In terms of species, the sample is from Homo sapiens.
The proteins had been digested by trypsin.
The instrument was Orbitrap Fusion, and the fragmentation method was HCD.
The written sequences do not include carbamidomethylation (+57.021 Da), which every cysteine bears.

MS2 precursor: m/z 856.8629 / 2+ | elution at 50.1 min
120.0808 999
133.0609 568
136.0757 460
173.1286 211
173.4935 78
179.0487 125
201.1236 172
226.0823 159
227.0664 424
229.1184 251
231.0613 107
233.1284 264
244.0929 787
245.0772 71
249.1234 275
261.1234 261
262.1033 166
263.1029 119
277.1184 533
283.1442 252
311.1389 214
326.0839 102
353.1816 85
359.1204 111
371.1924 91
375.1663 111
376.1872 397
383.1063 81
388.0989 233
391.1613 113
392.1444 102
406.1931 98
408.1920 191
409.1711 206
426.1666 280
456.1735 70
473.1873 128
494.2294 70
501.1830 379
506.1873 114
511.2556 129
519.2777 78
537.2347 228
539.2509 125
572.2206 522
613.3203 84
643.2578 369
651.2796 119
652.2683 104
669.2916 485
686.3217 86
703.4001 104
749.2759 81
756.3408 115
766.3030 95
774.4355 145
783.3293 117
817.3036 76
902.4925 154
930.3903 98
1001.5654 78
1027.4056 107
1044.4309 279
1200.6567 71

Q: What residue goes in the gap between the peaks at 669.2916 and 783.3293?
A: The gap comes to 114.0377. The residue that fits is asparagine (N), residue mass 114.0429.

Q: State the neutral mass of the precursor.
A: Applying (m/z − 1.00728) × 2 yields 1711.711 Da.

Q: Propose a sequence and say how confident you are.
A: IDFYFDENPYFEN, probability 99%

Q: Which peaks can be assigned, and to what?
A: 133.0609 is y1, 262.1033 is y2, 409.1711 is y3, 669.2916 is y5, 783.3293 is y6, 1027.4056 is y8, 229.1184 is b2, 376.1872 is b3, 539.2509 is b4, 686.3217 is b5, 930.3903 is b7, 1044.4309 is b8, 244.0929 is y2-H2O, 245.0772 is y2-NH3, 391.1613 is y3-H2O, 392.1444 is y3-NH3, 651.2796 is y5-H2O, 652.2683 is y5-NH3, 766.3030 is y6-NH3, 201.1236 is a2, 511.2556 is a4, 233.1284 is internal PY-CO, 249.1234 is internal FE-CO, 261.1234 is internal PY, 263.1029 is internal DF, 277.1184 is internal FE, 283.1442 is internal FY-CO, 311.1389 is internal FY, 359.1204 is internal DEN, 375.1663 is internal NPY, 408.1920 is internal PYF, 426.1666 is internal DFY, 456.1735 is internal DENP, 506.1873 is internal FDEN, 537.2347 is internal PYFE, 120.0808 is F immonium, 136.0757 is Y immonium

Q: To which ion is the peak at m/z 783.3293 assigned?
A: Ion y6 is the peak at m/z 783.3293: the last 6 residues (NPYFEN), charge 1+.